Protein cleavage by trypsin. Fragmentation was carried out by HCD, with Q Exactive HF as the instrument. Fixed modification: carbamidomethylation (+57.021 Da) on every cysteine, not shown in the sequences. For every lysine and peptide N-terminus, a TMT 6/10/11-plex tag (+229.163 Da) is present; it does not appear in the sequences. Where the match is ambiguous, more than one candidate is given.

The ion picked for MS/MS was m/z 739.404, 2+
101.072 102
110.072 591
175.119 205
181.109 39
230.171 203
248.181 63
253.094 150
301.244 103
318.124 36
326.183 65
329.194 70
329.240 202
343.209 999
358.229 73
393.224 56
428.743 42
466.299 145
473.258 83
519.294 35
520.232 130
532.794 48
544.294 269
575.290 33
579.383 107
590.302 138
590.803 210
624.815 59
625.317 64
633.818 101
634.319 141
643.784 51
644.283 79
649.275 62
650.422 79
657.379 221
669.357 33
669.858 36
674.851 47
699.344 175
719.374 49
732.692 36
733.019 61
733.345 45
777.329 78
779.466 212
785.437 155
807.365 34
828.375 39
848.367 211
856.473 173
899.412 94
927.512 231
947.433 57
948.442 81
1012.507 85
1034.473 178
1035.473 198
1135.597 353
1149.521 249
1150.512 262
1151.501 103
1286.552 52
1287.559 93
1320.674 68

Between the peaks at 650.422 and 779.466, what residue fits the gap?
gap=129.044; residue=glutamate (E); residue mass=129.043

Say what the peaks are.
175.119: y1 | 343.209: y3 | 699.344: y7 | 1012.507: y10 | 575.290: y11²⁺ | 329.240: b1 | 466.299: b2 | 579.383: b3 | 650.422: b4 | 779.466: b5 | 1135.597: b9 | 326.183: y3-NH3 | 301.244: a1 | 110.072: imm(H) | 230.171: intact tag

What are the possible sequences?
VHLAEPSGDPAR
Probability correct: 0.99
Probable second peptide in the scan: NEAIQAAHDSVAQEGQCR [z=3] - 473.258: b2 | 520.232: y4 | 544.294: b3 | 649.275: y5 | 657.379: b4 | 777.329: y6 | 785.437: b5 | 848.367: y7 | 856.473: b6 | 927.512: b7 | 947.433: y8 | 1034.473: y9 | 1286.552: y11